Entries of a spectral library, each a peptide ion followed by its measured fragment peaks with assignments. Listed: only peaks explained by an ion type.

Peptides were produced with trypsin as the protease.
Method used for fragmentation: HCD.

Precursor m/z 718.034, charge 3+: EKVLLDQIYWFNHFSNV
118.085	17 y1
136.075	100 Imm-Y
159.091	69 Imm-W
215.102	21 y2-NH3
232.129	28 y2
240.133	47 b2-H2O
244.093	29 DQ internal
252.110	18 NH internal
258.144	23 b2
285.134	16 HF internal
322.155	16 YW-CO internal
339.202	19 b3-H2O
350.149	22 YW internal
399.178	42 FNH internal
452.285	26 b4-H2O
486.212	14 NHFS internal
546.247	21 FNHF internal
565.370	28 b5-H2O
603.289	34 y5
680.397	24 b6-H2O
698.407	30 b6
808.458	44 b7-H2O
826.466	92 b7
847.377	25 y7-NH3
864.397	58 y7
921.538	30 b8-H2O
939.547	64 b8
1009.495	17 b16-NH3(2+)
1033.459	25 y8-NH3
1050.478	74 y8
1102.614	25 b9
1196.517	17 y9-NH3
1213.539	52 y9
Estimated probability: 99%